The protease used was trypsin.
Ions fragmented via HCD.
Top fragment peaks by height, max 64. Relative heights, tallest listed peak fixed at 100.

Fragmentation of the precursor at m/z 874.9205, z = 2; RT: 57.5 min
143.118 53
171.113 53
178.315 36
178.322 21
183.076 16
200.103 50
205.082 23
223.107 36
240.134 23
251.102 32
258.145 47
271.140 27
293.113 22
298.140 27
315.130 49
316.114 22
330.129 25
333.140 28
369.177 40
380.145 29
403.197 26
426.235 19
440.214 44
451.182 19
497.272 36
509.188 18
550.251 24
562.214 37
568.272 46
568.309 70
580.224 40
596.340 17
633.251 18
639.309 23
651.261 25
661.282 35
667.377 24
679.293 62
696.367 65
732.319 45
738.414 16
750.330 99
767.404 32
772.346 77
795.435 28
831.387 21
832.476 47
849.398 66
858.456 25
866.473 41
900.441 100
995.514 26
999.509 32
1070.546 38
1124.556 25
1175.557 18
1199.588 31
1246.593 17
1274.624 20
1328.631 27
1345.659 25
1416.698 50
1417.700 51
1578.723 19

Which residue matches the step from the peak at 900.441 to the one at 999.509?
Observed difference: 99.068. Matching residue: valine (V). Residue mass: 99.068.

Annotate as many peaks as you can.
| m/z | ion |
|---|---|
| 205.08 | y2 |
| 333.14 | y3 |
| 772.35 | y8 |
| 900.44 | y9 |
| 999.51 | y10 |
| 1070.55 | y11 |
| 1199.59 | y12 |
| 1328.63 | y13 |
| 1578.72 | y15 |
| 171.11 | b2 |
| 258.15 | b3 |
| 550.25 | b5 |
| 679.29 | b6 |
| 750.33 | b7 |
| 849.40 | b8 |
| 1274.62 | b12 |
| 1345.66 | b13 |
| 1416.70 | b14 |
| 315.13 | y3-H2O |
| 316.11 | y3-NH3 |
| 240.13 | b3-H2O |
| 403.20 | b4-H2O |
| 661.28 | b6-H2O |
| 732.32 | b7-H2O |
| 831.39 | b8-H2O |
| 143.12 | a2 |
| 200.10 | int(AQ) |
| 223.11 | int(SY-CO) |
| 251.10 | int(SY) |
| 271.14 | int(AAQ) |
| 293.11 | int(YE) |
| 298.14 | int(PAE) |
| 330.13 | int(EEA) |
| 369.18 | int(PAEA) |
| 380.15 | int(SYE) |
| 426.24 | int(KPAE) |
| 440.21 | int(PAEAA) |
| 509.19 | int(SYEE) |
| 568.27 | int(PAEAAQ) |
| 1417.70 | b14 iso1 |

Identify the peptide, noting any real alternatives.
1) AVSYEEAVKPAEAAQAD | 0.99

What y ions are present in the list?
y2, y3, y8, y9, y10, y11, y12, y13 and y15.

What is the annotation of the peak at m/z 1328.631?
At m/z 1328.631: y13, corresponding to the last 13 residues (EEAVKPAEAAQAD), charge 1+.

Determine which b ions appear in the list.
b2, b3, b5, b6, b7, b8, b12, b13 and b14.